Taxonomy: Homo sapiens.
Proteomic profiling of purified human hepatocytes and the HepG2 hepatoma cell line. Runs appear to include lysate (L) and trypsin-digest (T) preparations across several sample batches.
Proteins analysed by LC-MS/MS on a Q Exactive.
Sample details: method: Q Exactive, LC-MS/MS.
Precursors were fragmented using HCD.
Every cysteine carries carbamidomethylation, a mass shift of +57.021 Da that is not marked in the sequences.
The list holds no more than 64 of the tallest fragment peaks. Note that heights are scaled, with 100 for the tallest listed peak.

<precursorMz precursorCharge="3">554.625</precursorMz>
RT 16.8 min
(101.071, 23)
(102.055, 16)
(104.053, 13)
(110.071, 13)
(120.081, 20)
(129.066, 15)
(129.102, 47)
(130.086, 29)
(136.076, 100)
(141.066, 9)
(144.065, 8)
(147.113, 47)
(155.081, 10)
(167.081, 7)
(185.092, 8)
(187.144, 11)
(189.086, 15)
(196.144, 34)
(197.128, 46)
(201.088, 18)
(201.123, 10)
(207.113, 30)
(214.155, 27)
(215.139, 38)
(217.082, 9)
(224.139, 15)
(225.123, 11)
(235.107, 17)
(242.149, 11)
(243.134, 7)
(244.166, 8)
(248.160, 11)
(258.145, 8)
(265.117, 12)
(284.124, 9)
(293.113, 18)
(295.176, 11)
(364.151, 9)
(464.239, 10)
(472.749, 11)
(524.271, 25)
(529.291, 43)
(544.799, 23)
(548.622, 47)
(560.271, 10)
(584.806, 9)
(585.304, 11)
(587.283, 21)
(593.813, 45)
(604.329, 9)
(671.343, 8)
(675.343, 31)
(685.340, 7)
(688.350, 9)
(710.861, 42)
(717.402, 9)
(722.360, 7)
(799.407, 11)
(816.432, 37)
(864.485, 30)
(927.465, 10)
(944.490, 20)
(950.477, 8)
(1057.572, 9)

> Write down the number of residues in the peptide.
A total of 14 residues.

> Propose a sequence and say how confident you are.
QLAYELQGAREQQK
Confidence: 99%

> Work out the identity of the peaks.
mz,ion
101.071,a1
102.055,imm E
129.066,internal GA
129.102,y1-H2O
130.086,y1-NH3
136.076,imm Y
147.113,y1
207.113,internal AY-CO
214.155,a2
215.139,internal EL-CO
224.139,b2-H2O
225.123,b2-NH3
235.107,internal AY
242.149,b2
243.134,internal EL
258.145,y2-NH3
265.117,internal YE-CO
293.113,internal YE
295.176,b3-H2O
364.151,internal AYE
464.239,y8-NH3 2+
472.749,y8 2+
529.291,y9 2+
548.622,parent-H2O 3+
584.806,y10-H2O 2+
585.304,y10-NH3 2+
587.283,b5-H2O
593.813,y10 2+
671.343,y5-NH3
675.343,y11 2+
685.340,b12-H2O 2+
710.861,y12 2+
799.407,y7-NH3
816.432,y7
927.465,y8-NH3
944.490,y8
1057.572,y9

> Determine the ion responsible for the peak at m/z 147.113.
The peak at m/z 147.113 comes from y1, that is, the last residue (K), charge 1+.

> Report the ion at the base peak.
Identity of m/z 136.076: imm Y - the immonium ion of tyrosine.